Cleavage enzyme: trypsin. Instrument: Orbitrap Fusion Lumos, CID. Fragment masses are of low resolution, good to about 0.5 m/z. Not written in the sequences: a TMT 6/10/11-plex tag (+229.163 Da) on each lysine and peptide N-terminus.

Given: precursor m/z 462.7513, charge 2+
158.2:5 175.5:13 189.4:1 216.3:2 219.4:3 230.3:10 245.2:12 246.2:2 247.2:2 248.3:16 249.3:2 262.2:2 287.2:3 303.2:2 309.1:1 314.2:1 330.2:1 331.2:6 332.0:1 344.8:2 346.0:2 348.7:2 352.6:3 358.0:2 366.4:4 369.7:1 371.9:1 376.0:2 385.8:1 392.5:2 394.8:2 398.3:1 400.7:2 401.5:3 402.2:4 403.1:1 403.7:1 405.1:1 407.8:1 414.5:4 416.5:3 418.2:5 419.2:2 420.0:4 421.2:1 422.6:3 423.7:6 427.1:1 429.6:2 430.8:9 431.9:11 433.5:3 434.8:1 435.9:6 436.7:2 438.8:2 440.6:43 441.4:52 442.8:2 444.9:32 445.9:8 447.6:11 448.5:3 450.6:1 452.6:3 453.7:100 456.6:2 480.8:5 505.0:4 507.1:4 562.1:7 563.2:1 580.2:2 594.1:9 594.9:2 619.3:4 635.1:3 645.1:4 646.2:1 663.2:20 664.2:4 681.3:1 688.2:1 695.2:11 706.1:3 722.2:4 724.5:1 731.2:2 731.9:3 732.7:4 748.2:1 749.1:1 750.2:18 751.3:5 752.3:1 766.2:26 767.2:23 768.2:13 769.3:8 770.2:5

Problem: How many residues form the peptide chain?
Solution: Number of residues: 7.

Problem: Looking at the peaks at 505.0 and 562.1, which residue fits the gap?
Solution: The two peaks differ by 57.1; this matches glycine (G), residue mass 57.0.

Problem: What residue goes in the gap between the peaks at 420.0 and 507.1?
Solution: A residue mass of 87.0, that of serine (S), matches the observed gap of 87.1.

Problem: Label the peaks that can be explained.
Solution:
* 420.0 = y4
* 507.1 = y5
* 594.1 = y6
* 331.2 = b1
* 418.2 = b2
* 505.0 = b3
* 562.1 = b4
* 663.2 = b5
* 750.2 = b6
* 645.1 = b5-H2O
* 453.7 = precursor-H2O++
* 421.2 = y4 iso1
* 563.2 = b4 iso1
* 594.9 = y6 iso1
* 646.2 = b5-H2O iso1
* 664.2 = b5 iso1
* 751.3 = b6 iso1

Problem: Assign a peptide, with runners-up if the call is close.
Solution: TSSGTSR, probability 90%

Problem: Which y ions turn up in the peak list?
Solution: y4, y5 and y6.